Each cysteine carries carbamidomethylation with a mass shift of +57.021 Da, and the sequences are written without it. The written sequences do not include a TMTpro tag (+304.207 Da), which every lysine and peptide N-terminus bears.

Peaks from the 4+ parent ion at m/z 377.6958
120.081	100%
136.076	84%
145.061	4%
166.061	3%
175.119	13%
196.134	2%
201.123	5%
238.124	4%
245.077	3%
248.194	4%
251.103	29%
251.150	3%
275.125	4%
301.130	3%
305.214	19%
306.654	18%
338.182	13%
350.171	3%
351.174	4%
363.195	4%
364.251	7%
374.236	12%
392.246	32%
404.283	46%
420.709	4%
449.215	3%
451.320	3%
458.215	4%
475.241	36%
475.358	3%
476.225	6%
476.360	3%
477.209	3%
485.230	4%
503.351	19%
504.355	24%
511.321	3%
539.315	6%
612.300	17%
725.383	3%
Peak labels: y1 = 175.119, y2 = 338.182, y3 = 475.241, y3++ = 238.124, y4 = 612.300, y4++ = 306.654, y5 = 725.383, y5++ = 363.195, y6++ = 420.709, y7++ = 485.230, b1 = 392.246, b2 = 539.315, y3-NH3 = 458.215, y7-H2O++ = 476.225, a1 = 364.251, a2 = 511.321, internal-ED = 245.077, internal-IH = 251.150, internal-HH = 275.125, internal-HY = 301.130, Imm-F = 120.081, Imm-Y = 136.076, intact tag = 305.214
Peptide call: SFEDIHHYR
Reliability: 0.99
Formula: C62[13C]7H99N17[15N]2O19
Calculated monoisotopic mass: 1506.7540 Da
Precursor error: +0.1 ppm
Matched intensity: 70%
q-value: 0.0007
Measured neutral mass: 1506.754 Da

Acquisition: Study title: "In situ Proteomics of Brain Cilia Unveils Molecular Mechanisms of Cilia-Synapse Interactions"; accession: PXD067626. This sample is of Mus musculus origin. Experimental condition: extract: streptavidin-enriched biotinylated proteins; fraction: fraction 4. The digesting enzyme was trypsin. MS2 fragmentation method: HCD.